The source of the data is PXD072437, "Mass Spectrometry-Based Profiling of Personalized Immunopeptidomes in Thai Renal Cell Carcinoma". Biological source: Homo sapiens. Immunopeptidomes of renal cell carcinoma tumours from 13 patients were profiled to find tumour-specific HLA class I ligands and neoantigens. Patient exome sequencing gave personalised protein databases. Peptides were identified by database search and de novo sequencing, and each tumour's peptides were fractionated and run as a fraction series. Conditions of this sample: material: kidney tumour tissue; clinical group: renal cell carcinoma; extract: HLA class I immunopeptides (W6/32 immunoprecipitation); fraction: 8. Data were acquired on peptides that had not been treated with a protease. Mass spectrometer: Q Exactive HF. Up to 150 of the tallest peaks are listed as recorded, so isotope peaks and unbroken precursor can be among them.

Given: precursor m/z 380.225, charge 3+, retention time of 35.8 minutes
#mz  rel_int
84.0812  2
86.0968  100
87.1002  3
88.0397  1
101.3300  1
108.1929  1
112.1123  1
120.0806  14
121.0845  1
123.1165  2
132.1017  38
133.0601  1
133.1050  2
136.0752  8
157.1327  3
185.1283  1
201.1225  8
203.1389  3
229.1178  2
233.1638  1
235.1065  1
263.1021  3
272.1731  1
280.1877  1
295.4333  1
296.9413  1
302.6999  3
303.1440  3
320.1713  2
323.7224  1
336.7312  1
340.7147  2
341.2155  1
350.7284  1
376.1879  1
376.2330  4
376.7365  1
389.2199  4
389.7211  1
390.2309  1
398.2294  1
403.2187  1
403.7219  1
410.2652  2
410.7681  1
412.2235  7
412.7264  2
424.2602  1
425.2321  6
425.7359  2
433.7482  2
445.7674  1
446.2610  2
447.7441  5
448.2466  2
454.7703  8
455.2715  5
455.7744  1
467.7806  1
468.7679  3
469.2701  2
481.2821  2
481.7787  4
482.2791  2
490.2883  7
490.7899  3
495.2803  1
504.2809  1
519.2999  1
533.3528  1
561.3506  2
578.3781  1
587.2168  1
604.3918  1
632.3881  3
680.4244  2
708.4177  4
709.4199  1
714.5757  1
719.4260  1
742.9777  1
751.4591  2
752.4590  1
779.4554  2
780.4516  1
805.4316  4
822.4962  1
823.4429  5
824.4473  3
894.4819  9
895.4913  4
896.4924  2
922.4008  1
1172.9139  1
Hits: {"YRKLFDLAL": 0.99}
Elemental formula: C55H87N13O13
Cleavages seen: 6 of 8
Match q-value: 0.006
Residues whose order the peaks leave open: Y1-R2, K3-L4
Peaks accounted for: 86.0968 is imm L/I, 132.1017 is y1, 120.0806 is imm F, 136.0752 is imm Y, 201.1225 is DL-CO internal, 412.2235 is b6^2, 823.4429 is b6, 708.4177 is b5, 805.4316 is b6-H2O, 87.1002 is imm L/I+i, 824.4473 is b6+i, 203.1389 is y2, 468.7679 is b7^2, 263.1021 is FD internal, 303.1440 is b2-NH3, 320.1713 is b2, 133.1050 is y1+i, 84.0812 is imm K-NH3, 561.3506 is b4, 412.7264 is b6^2+i, 469.2701 is b7^2+i, 229.1178 is DL internal, 680.4244 is a5, 709.4199 is b5+i, 504.2809 is b8^2, 376.1879 is LFD internal, 403.2187 is b6-H2O^2, 88.0397 is imm D, 403.7219 is b6-H2O^2+i, 121.0845 is imm F+i, 495.2803 is b8-H2O^2, 185.1283 is y2-H2O, 235.1065 is FD-CO internal, 533.3528 is a4, 272.1731 is b4-H2O^2